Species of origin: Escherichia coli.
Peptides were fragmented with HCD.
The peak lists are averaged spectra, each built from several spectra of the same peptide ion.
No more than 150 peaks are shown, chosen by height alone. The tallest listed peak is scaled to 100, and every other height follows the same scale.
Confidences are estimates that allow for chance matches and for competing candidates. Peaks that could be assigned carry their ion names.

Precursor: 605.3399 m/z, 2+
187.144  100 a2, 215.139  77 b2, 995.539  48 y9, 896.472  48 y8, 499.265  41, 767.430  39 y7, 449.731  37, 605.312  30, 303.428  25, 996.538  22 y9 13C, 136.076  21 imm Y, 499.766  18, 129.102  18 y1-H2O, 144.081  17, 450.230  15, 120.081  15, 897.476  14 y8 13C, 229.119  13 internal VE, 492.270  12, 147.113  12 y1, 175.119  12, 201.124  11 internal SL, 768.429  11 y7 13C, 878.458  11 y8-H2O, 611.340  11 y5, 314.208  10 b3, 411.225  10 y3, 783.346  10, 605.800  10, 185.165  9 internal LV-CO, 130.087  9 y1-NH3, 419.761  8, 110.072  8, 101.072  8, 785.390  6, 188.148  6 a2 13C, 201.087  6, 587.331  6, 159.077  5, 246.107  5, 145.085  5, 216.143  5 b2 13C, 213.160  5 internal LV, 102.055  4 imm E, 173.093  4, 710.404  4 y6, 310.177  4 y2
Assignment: TLVEGVSLTYK
Est. probability: 99%
Mods: none
Formula: C55H92N12O18
Monoisotopic mass: 1208.6653 Da
Explained intensity: 63%
Backbone bonds with an ion: 8 of 10
Source protein: Uncharacterized lipoprotein YfgH (yfgH, P65290)
Position in protein: 118-128
Organism: Escherichia coli
Residues whose order the peaks leave open: T1-L2, S7-L8